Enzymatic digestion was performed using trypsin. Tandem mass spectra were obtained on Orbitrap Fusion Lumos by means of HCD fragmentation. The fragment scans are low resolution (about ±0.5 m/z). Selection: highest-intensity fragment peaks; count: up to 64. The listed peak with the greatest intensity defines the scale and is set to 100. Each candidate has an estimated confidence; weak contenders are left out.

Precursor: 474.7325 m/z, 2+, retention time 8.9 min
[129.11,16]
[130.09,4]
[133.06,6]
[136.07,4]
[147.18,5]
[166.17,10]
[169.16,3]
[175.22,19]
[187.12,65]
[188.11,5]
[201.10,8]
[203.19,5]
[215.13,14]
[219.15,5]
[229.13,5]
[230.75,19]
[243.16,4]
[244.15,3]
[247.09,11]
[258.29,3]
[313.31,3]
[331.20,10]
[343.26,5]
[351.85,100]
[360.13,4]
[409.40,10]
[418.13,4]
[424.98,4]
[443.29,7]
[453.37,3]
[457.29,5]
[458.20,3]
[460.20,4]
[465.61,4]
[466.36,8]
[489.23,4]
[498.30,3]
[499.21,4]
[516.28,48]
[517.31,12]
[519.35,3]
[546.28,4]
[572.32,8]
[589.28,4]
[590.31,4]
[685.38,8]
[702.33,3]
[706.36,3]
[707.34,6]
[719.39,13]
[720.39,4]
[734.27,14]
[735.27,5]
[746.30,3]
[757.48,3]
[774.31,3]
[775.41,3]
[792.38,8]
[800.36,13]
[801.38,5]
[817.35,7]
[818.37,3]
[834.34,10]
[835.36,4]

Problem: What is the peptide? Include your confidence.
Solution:
  MDLEERR | almost certain

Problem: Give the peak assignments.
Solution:
y1	175.22
y2	331.20
y3	460.20
y4	589.28
y5	702.33
y5²⁺	351.85
y6	817.35
y6²⁺	409.40
b2	247.09
b3	360.13
b4	489.23
b6	774.31
y3-NH3	443.29
y4-NH3	572.32
y5-NH3	685.38
y6-NH3	800.36
b2-H2O	229.13
a2	219.15
y6-NH3 iso1	801.38
y6 iso1	818.37